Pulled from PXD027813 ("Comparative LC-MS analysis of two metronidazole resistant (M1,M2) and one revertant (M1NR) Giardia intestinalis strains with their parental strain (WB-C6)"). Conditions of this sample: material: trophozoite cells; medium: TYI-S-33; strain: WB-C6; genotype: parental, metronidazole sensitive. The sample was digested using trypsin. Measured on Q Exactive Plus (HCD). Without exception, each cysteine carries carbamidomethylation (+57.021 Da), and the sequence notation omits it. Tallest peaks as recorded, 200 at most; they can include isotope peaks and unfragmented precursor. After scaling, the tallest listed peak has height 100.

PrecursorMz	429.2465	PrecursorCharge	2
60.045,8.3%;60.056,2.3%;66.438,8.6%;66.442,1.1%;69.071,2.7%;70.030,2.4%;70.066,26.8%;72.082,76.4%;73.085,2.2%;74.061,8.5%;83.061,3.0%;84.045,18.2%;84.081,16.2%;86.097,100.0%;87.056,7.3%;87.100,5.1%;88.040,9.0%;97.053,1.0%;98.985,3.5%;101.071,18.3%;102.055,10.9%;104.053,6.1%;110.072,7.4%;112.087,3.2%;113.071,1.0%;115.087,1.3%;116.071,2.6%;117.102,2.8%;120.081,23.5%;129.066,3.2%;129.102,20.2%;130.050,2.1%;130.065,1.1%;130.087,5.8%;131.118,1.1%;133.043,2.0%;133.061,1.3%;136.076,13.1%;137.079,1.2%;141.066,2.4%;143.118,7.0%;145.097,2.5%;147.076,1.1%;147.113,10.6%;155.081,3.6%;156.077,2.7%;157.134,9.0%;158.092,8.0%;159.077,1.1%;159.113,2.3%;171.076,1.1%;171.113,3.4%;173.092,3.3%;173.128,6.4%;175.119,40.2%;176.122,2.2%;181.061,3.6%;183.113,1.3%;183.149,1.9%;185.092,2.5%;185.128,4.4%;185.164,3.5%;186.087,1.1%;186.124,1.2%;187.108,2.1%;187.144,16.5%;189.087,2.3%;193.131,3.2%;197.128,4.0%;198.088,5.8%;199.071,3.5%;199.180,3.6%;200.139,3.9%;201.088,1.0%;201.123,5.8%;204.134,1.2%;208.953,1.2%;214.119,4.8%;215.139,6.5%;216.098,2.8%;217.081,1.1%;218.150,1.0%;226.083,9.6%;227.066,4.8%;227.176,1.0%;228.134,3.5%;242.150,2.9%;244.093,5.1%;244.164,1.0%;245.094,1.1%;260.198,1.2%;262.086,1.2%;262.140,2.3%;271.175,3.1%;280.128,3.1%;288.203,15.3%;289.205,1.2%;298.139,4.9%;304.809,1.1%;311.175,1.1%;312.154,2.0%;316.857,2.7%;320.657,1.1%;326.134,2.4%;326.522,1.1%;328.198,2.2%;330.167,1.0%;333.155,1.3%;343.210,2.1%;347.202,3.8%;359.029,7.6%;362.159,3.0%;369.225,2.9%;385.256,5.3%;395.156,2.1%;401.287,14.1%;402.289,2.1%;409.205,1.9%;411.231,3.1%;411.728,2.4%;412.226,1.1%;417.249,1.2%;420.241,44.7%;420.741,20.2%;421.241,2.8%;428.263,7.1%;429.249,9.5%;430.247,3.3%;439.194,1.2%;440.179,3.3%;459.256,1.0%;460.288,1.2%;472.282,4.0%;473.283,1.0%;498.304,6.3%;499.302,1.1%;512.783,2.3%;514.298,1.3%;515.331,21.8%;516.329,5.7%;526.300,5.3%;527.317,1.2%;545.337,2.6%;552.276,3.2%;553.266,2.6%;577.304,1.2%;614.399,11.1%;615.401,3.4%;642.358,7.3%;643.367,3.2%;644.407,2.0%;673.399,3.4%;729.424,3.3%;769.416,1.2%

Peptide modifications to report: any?
The answer is no.

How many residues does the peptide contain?
7 residues.

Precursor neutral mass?
856.478 Da. Working: subtract the proton mass 1.00728 from the m/z, then multiply by 2.

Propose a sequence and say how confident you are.
QDVNLIR (probable, 95%)

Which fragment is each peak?
| m/z | ion |
|---|---|
| 175.119 | y1 |
| 288.203 | y2 |
| 401.287 | y3 |
| 515.331 | y4 |
| 614.399 | y5 |
| 729.424 | y6 |
| 244.093 | b2 |
| 158.092 | y1-NH3 |
| 271.175 | y2-NH3 |
| 498.304 | y4-NH3 |
| 226.083 | b2-H2O |
| 227.066 | b2-NH3 |
| 326.134 | b3-NH3 |
| 439.194 | b4-H2O |
| 440.179 | b4-NH3 |
| 552.276 | b5-H2O |
| 553.266 | b5-NH3 |
| 101.071 | a1 |
| 216.098 | a2 |
| 420.241 | precursor-H2O^2 |
| 429.249 | precursor^2 |
| 186.124 | internal VN-CO |
| 199.180 | internal LI-CO |
| 200.139 | internal NL-CO |
| 214.119 | internal VN |
| 227.176 | internal LI |
| 228.134 | internal NL |
| 72.082 | imm(V) |
| 84.045 | imm(Q-NH3) |
| 86.097 | imm(L/I) |
| 87.056 | imm(N) |
| 88.040 | imm(D) |
| 112.087 | imm(R-NH3) |
| 73.085 | imm(V) isotope |
| 87.100 | imm(L/I) isotope |
| 176.122 | y1 isotope |
| 289.205 | y2 isotope |
| 402.289 | y3 isotope |
| 420.741 | precursor-H2O^2 isotope |
| 421.241 | precursor-H2O^2 2nd isotope |
| 499.302 | y4-NH3 isotope |
| 516.329 | y4 isotope |
| 615.401 | y5 isotope |

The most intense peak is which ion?
The ion at m/z 86.097 is imm(L/I), corresponding to the immonium ion of leucine or isoleucine.